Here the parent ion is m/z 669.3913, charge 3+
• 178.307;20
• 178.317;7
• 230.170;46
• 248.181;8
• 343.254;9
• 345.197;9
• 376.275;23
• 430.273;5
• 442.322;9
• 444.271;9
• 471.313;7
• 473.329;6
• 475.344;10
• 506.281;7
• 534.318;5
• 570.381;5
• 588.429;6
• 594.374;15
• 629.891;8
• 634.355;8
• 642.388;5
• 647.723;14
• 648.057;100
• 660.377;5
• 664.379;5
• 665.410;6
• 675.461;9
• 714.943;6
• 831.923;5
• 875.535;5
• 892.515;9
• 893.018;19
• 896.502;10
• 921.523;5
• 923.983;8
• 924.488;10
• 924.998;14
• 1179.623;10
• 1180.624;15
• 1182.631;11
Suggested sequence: [+229.1629]-DNK[+229.1629]APM[+15.9949]AESLVK[+229.1629]
Est. probability: 0.90
PTMs: a TMT 6/10/11-plex tag on the N-terminus, a TMT 6/10/11-plex tag on K3, oxidation on M6 and a TMT 6/10/11-plex tag on K12
Monoisotopic mass: 2005.1486 Da
Precursor mass error: +1.7 ppm
Share of listed intensity explained: 44%
Bond coverage: 7 of 11
Measured neutral mass: 2005.152 Da
Order not shown by the fragments: N2-A4, P5-M6, A7-E8
Fragment matches: y1 +K[+229.1629] at 376.275 | y2 +V at 475.344 | y3 +L at 588.429 | y4 +S at 675.461 | y6 +AE at 875.535 | b1 +[+229.1629]-D at 345.197 | b4^2 +NK[+229.1629]A at 444.271 | p-64^3 at 648.057 | whole tag at 230.170

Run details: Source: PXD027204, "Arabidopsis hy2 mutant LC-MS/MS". This one is from Arabidopsis thaliana. Seedlings lysed in urea/SDS buffer, FASP digestion, TMT6 labelling, offline pre-fractionation on Ultimate 3000, nano-LC-MS/MS on Orbitrap Fusion Lumos with EASY-nLC; Proteome Discoverer 2.1 and Scaffold Q+. Sample details: strain: Col-4; material: seedlings; genotype: wild type; medium: half-strength Murashige and Skoog, 1% sucrose, agar; fraction: 5. Cleavage enzyme: trypsin. Fragment spectra were generated by HCD and measured on Orbitrap Fusion Lumos.